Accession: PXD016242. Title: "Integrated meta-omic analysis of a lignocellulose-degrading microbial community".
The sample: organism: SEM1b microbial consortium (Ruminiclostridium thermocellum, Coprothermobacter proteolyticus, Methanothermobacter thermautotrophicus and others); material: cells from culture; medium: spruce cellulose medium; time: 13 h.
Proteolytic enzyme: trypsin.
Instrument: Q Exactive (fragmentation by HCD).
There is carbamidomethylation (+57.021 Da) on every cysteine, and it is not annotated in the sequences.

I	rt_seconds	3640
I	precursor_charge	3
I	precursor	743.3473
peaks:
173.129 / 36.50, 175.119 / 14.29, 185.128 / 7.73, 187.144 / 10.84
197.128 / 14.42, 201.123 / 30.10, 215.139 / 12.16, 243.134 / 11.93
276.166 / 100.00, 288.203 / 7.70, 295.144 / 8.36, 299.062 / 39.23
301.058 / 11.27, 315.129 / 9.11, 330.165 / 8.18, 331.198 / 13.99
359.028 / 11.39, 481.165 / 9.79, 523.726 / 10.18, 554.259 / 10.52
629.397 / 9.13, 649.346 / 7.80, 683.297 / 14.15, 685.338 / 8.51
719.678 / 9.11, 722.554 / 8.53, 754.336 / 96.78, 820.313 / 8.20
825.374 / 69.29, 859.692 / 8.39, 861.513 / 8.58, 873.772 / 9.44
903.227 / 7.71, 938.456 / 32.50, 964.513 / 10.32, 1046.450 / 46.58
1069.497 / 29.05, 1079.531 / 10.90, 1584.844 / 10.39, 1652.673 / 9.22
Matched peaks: a2 173.13, y1 175.12, int. LA 185.13, b2 201.12, int. IE-CO 215.14, int. IE 243.13, y2 276.17, int. ANE 315.13, b3 330.17, y4 554.26, y5 683.30, y6 754.34, y7 825.37, y8 938.46, b9 1046.45, y9 1069.50
Proposed sequence: SIEECLANEIMLAAEYDTR (0.99)
Modified residues: only the fixed ones
Calculated mass: 2227.0137 Da
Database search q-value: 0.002
Taxon: Methanothermobacter thermautotrophicus